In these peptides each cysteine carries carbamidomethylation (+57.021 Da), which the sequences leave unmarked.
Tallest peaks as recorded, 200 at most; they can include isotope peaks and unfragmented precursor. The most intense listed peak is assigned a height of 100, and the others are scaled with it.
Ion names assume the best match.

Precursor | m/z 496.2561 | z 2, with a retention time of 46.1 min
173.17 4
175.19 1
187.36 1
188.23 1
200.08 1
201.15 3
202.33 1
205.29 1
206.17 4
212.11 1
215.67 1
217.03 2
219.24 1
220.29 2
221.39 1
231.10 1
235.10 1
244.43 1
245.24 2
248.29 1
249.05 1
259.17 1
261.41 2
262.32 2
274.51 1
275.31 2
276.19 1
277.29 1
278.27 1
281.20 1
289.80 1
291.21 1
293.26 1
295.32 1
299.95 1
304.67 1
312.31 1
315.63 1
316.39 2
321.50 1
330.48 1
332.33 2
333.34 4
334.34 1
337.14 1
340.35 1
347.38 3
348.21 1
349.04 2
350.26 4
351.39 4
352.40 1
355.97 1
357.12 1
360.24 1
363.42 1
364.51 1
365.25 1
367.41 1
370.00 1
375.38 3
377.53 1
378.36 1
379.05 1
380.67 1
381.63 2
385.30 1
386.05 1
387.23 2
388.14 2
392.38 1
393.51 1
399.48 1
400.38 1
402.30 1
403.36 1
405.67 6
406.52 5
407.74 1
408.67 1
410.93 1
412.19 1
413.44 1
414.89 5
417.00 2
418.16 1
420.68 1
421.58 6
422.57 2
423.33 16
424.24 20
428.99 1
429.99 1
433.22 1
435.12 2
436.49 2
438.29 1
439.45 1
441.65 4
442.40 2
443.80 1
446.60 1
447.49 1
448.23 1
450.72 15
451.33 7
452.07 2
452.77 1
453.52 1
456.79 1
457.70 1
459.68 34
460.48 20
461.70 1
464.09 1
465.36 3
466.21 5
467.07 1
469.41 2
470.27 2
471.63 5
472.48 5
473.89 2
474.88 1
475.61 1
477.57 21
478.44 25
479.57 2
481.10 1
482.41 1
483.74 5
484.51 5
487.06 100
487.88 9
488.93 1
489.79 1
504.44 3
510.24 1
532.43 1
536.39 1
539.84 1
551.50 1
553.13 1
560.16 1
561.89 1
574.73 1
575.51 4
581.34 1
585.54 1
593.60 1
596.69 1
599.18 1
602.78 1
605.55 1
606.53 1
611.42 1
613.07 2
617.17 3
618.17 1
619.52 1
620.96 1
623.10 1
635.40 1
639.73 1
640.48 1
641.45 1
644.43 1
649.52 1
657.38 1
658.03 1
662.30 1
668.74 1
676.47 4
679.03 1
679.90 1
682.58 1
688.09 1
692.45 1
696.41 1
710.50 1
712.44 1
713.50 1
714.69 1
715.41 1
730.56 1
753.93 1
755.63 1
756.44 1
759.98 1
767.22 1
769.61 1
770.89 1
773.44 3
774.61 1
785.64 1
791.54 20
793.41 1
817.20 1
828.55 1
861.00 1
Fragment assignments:
262.32	y(2)
375.38	y(3)
504.44	y(4)
575.51	y(5)
676.47	y(6)
791.54	y(7)
201.15	b(2)
773.44	y(7)-18
173.17	a(2)
487.06	precursor-18^2+
774.61	y(7)-18 isotope
Candidate sequences:
1) SLDTAELSR, probability 98%
Mass error: -0.5 ppm
Intensity explained: 27%
Protein: CDC25-like phosphatase YCH1 (YCH1, P42937)
Location: 107-115
Species: Saccharomyces cerevisiae
Measured neutral mass: 990.498 Da
Residues whose order the peaks leave open: S1-L2, S8-R9

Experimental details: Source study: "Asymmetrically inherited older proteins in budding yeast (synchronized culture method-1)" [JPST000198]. The analysed material came from Saccharomyces cerevisiae. Digestion: trypsin. Data were collected on LTQ Orbitrap. The fragment scans are low resolution (about ±0.5 m/z).